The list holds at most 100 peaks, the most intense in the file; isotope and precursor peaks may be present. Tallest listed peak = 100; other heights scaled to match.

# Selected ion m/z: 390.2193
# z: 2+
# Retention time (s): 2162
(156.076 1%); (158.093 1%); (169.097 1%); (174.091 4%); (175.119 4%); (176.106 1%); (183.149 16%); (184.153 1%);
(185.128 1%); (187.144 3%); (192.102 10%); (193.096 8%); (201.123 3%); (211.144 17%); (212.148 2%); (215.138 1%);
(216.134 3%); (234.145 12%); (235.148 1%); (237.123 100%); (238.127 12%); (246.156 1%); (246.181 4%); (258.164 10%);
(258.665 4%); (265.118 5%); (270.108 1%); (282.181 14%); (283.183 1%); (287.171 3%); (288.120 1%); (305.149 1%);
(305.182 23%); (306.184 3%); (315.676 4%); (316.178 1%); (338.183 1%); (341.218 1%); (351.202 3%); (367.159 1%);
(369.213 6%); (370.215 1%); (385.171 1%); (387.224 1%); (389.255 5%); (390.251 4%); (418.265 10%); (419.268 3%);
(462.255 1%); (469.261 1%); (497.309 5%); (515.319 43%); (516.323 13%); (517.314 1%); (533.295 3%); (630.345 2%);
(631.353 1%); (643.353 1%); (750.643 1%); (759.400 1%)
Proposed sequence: TYPLASK - 0.99
Mods: none
Monoisotopic mass: 778.4225 Da
Precursor mass error: +2.0 ppm
Intensity explained: 80%
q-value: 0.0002
Source protein: Inosine-5'-monophosphate dehydrogenase (guaB, Q9HXM5)
Protein positions: 205-211
Observed mass: 778.424 Da
Fragment assignments: int(PL-CO) = 183.149 | int(PL-CO) 13C = 184.153 | int(LA) = 185.128 | y4-NH3^2+ = 201.123 | int(PL) = 211.144 | int(PL) 13C = 212.148 | y2-H2O = 216.134 | y2 = 234.145 | y2 13C = 235.148 | a2 = 237.123 | a2 13C = 238.127 | y5^2+ = 258.164 | y5^2+ 13C = 258.665 | b2 = 265.118 | int(PLA) = 282.181 | int(PLA) 13C = 283.183 | y3-H2O = 287.171 | y3 = 305.182 | y3 13C = 306.184 | int(PLAS) = 369.213 | int(PLAS) 13C = 370.215 | y4 = 418.265 | y4 13C = 419.268 | y5-H2O = 497.309 | y5 = 515.319 | y5 13C = 516.323

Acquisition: Sample source (organism): Pseudomonas aeruginosa PAO1. Conditions of this sample: material: cells; medium: M9 minimal medium; time: 16 h (mid-log phase). Protease for the digest: trypsin. Spectrometer: Q Exactive.